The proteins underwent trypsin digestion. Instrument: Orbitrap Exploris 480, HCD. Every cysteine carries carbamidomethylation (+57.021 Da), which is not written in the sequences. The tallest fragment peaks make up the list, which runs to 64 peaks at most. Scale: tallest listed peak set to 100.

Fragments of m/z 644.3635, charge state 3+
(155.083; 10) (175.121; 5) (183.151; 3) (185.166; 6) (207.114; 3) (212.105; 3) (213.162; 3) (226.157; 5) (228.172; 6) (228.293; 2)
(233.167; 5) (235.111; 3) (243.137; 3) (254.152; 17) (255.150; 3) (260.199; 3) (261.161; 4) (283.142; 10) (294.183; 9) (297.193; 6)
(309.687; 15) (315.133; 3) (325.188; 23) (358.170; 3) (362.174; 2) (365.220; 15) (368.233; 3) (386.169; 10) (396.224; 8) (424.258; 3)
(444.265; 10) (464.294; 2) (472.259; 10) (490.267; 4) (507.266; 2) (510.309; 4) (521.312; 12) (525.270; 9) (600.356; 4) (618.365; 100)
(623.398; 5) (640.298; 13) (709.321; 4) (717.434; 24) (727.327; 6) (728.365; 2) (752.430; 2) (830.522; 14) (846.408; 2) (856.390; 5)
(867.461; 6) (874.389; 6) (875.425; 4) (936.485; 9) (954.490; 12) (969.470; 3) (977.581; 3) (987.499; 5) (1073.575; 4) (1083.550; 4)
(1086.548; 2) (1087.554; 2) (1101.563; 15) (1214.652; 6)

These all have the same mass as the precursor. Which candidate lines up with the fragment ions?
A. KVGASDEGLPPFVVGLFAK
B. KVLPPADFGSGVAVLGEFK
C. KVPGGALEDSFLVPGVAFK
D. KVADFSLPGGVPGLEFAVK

Selected: C, KVPGGALEDSFLVPGVAFK. Matched b and y ions per candidate: 4 for A, 2 for B, 18 for C and 2 for D.

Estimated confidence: high
Peak labels: internal PG at 155.083, internal LV-CO at 185.166, internal SF-CO at 207.114, internal PGG at 212.105, internal LV at 213.162, b2 at 228.172, internal SF at 235.111, internal LE at 243.137, internal VPG at 254.152, y5^2+ at 261.161, internal PGGA at 283.142, y2 at 294.183, y6^2+ at 309.687, internal PGVA at 325.188, y3 at 365.220, internal PGGAL at 396.224, y4 at 464.294, internal PGVAF at 472.259, b6 at 510.309, y5 at 521.312, internal PGGALE at 525.270, y6 at 618.365, b7 at 623.398, y7 at 717.434, b8 at 752.430, y8 at 830.522, b9 at 867.461, b10-H2O at 936.485, b10 at 954.490, y9 at 977.581, a11 at 1073.575, b11-H2O at 1083.550, b11 at 1101.563, b12 at 1214.652